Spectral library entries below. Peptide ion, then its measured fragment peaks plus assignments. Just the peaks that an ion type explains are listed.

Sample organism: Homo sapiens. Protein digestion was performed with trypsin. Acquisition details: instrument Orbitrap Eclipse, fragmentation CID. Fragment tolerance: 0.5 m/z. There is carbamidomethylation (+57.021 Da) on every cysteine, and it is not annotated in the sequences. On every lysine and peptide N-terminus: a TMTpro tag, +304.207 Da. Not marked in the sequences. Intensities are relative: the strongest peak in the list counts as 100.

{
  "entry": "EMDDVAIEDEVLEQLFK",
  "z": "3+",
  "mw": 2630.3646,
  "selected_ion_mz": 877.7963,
  "MZ": [451.33, 598.41, 599.38, 711.51, 726.46, 776.11, 832.58, 839.53, 840.63, 861.24, 897.12, 961.09, 965.49, 968.61, 1017.68, 1078.58, 1091.27, 1550.82],
  "abundance": [22, 52, 11, 9, 11, 31, 23, 6, 3, 11, 25, 8, 4, 6, 100, 6, 17, 6],
  "ion": ["y1", "y2", "y2+i", "y3", "b10^2", "b11^2", "b12^2", "y4", "y4+i", "y12-17^2", "b13^2", "b14^2", "b6", "y5", "b15^2", "b7", "b16^2 or y16-17^2", "b11"]
}
Reliability: secure, 99%

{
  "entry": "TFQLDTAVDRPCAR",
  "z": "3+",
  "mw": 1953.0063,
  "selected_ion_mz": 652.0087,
  "MZ": [330.29, 503.23, 523.41, 532.38, 553.30, 637.60, 659.31, 681.39, 726.52, 757.28, 856.42, 890.28, 909.45, 910.41, 1045.50, 1295.65, 1296.61],
  "abundance": [42, 12, 100, 4, 4, 9, 4, 11, 11, 8, 6, 12, 36, 17, 5, 14, 9],
  "ion": ["y5^2", "y4", "y9^2", "b7-18^2", "b2", "y11^2", "y5", "b3", "b10^2", "y6-17", "y7-17", "b13^2", "b5", "b5+i", "y9", "b9", "b9+i"]
}
Reliability: secure, 99%